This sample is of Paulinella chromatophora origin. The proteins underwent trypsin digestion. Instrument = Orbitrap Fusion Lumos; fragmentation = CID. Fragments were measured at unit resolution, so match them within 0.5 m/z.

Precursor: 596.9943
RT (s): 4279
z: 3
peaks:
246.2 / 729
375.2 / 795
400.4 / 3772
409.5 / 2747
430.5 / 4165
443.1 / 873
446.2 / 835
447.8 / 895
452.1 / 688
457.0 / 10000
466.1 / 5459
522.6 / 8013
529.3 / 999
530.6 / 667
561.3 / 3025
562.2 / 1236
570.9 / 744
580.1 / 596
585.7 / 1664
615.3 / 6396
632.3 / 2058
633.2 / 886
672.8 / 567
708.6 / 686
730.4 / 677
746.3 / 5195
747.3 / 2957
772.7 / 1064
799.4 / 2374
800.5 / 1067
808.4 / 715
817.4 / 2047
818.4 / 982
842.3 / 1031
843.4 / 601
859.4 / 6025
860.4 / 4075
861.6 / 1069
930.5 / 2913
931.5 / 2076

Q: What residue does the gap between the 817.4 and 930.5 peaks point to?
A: A residue mass of 113.1, that of leucine or isoleucine (L/I), matches the observed gap of 113.1.

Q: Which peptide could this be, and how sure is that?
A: [TMT6plex]-SIVSNSIINADAEAR (99%)

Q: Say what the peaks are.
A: 246.2 = y2+, 375.2 = y3+, 430.5 = y8++, 446.2 = y4+, 457.0 = b7-H2O++, 466.1 = b7++, 522.6 = b8++, 529.3 = b3+, 561.3 = y5+, 562.2 = y5+ 13C, 615.3 = b10++ or y6-NH3+, 632.3 = y6+, 633.2 = y6+ 13C, 672.8 = b11++, 730.4 = b5+, 746.3 = y7+, 747.3 = y7+ 13C, 772.7 = b13++, 808.4 = b14++, 817.4 = b6+, 818.4 = b6+ 13C, 842.3 = y8-NH3+, 843.4 = y8-NH3+ 13C, 859.4 = y8+, 860.4 = y8+ 13C, 930.5 = b7+, 931.5 = b7+ 13C